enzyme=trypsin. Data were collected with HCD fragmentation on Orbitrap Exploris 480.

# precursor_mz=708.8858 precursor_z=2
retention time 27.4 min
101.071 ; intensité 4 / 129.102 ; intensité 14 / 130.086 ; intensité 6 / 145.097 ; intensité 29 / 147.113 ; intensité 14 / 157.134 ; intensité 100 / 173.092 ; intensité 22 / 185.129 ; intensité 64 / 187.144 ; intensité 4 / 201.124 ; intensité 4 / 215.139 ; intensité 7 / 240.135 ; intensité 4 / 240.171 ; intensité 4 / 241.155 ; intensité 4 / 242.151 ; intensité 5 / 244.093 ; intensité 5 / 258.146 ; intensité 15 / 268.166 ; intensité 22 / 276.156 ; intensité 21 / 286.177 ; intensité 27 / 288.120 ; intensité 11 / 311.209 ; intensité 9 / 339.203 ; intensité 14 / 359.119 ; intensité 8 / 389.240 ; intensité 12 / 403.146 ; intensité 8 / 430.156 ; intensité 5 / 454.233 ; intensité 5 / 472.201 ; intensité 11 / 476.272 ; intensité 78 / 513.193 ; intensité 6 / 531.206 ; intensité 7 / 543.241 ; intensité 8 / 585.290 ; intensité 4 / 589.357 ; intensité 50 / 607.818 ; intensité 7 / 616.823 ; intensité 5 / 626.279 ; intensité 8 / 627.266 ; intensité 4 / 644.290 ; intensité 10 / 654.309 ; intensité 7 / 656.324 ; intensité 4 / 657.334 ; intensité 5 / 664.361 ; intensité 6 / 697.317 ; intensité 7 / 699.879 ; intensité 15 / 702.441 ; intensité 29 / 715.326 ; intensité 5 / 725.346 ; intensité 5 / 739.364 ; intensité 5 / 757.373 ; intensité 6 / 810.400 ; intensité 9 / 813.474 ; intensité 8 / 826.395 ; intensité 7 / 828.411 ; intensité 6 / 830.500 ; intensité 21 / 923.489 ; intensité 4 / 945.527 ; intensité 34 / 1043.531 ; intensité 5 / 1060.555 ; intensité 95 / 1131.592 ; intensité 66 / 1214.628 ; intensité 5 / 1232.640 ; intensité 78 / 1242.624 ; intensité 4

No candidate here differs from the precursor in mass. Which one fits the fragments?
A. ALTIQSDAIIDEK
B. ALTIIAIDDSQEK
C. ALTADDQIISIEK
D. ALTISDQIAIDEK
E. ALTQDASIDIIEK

C; ALTADDQIISIEK. Series b and y, matched ions: 7 for A, 7 for B, 16 for C, 7 for D and 8 for E.

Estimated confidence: 99%
Matched peaks:
m/z 101.071: imm. Q
m/z 129.102: y1-H2O
m/z 130.086: y1-NH3
m/z 145.097: internal TA-CO
m/z 147.113: y1
m/z 157.134: a2
m/z 173.092: internal TA
m/z 185.129: b2
m/z 187.144: internal LT-CO
m/z 201.124: internal IS
m/z 215.139: internal LT
m/z 242.151: internal QI
m/z 244.093: internal DQ
m/z 258.146: y2-H2O
m/z 268.166: b3-H2O
m/z 276.156: y2
m/z 286.177: b3
m/z 288.120: internal TAD
m/z 339.203: b4-H2O
m/z 359.119: internal DDQ
m/z 389.240: y3
m/z 403.146: internal TADD
m/z 430.156: internal ADDQ
m/z 454.233: b5-H2O
m/z 472.201: internal DDQI
m/z 476.272: y4
m/z 589.357: y5
m/z 607.818: y11-H2O++
m/z 616.823: y11++
m/z 664.361: y12-H2O++
m/z 697.317: b7-H2O
m/z 699.879: parent-H2O++
m/z 702.441: y6
m/z 715.326: b7
m/z 810.400: b8-H2O
m/z 813.474: y7-NH3
m/z 828.411: b8
m/z 830.500: y7
m/z 923.489: b9-H2O
m/z 945.527: y8
m/z 1043.531: y9-NH3
m/z 1060.555: y9
m/z 1131.592: y10
m/z 1214.628: y11-H2O
m/z 1232.640: y11